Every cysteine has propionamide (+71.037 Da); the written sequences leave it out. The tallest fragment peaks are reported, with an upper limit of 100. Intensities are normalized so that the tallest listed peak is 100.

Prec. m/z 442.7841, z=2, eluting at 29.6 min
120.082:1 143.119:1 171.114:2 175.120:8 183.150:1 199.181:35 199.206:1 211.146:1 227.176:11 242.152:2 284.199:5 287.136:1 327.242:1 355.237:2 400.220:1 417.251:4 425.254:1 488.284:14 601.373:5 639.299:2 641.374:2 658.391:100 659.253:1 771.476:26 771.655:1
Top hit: ILGLAIER
Conf.: firm, 99%
Modified residues: none
Calculated mass: 883.5491 Da
Precursor mass error: +5.1 ppm
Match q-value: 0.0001
From protein: Phosphoenolpyruvate-protein phosphotransferase (SAMN02745219_02478, A0A1M6J0X3)
Location: 175-182
Measured neutral mass: 883.554 Da
Stretches of unproven order: I6-E7
Ions assigned:
ion	m/z
y1	175.12
y3	417.25
y4	488.28
y5	601.37
y6	658.39
y7	771.48
b2	227.18
b3	284.20
y2-NH3	287.14
y3-NH3	400.22
a2	199.18
internal LG-CO	143.12
internal LG	171.11
internal GLA	242.15
internal LGLA	355.24

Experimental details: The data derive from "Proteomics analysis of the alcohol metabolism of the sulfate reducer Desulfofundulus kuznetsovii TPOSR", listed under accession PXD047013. Derived from Desulfofundulus sp. TPOSR. Conditions of this sample: strain: TPOSR (DSM 110707); genome: GCF_011393055.1; material: cells; treatment: lactate (20 mM) as electron donor; time: mid-exponential phase. Protease for the digest: trypsin. Note that the data were acquired on Orbitrap Exploris 480 with HCD fragmentation.